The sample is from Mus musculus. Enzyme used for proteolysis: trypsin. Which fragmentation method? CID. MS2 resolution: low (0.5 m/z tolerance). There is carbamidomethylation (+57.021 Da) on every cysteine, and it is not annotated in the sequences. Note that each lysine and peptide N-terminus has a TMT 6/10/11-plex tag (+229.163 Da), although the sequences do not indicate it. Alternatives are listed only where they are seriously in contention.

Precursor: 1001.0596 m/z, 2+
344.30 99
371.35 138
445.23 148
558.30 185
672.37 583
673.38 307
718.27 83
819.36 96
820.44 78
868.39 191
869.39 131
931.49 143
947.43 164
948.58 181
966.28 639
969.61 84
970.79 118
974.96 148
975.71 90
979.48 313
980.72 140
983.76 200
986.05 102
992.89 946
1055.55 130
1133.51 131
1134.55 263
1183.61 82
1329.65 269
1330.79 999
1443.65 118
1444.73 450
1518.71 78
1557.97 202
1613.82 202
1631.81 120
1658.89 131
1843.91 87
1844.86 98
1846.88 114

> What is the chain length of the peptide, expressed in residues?
Residue count: 15.

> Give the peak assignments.
mz,ion
371.35,y3 +PVR
718.27,y6 +FSI
819.36,y7 +T
947.43,y8 +Q
1133.51,y9 +W
1329.65,y11 +PV
1443.65,y12 +N
344.30,b1 +N
445.23,b2 +T
558.30,b3 +L
672.37,b4 +N
868.39,b6 +PV
1613.82,b12-17
992.89,parent-17^2
673.38,b4+i
869.39,b6+i

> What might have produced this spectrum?
NTLNPVWQTFSIPVR
Match probability: 99%